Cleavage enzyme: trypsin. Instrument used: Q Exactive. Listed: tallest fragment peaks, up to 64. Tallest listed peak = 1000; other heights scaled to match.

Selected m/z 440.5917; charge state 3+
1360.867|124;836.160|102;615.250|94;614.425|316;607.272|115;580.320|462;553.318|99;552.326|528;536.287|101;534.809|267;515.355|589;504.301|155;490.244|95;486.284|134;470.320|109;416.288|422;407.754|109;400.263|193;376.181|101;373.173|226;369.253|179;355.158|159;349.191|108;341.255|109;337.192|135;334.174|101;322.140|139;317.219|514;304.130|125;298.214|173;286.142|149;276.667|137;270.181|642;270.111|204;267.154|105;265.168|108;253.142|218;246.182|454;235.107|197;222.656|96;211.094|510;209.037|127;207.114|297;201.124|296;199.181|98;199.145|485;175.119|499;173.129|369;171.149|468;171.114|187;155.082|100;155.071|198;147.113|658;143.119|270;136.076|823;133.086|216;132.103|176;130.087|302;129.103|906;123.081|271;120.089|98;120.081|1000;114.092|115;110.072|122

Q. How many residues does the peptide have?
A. It has 13 residues.

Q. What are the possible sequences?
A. YASLGDVVVVAVK (0.99)

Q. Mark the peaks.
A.
- 147.113: y1
- 246.182: y2
- 317.219: y3
- 416.288: y4
- 515.355: y5
- 614.425: y6
- 235.107: b2
- 322.140: b3
- 607.272: b6
- 129.103: y1-H2O
- 130.087: y1-NH3
- 304.130: b3-H2O
- 207.114: a2
- 270.181: int. VVA
- 286.142: int. LGD
- 298.214: int. VVV
- 369.253: int. VVVA
- 373.173: int. SLGD
- 136.076: Y immonium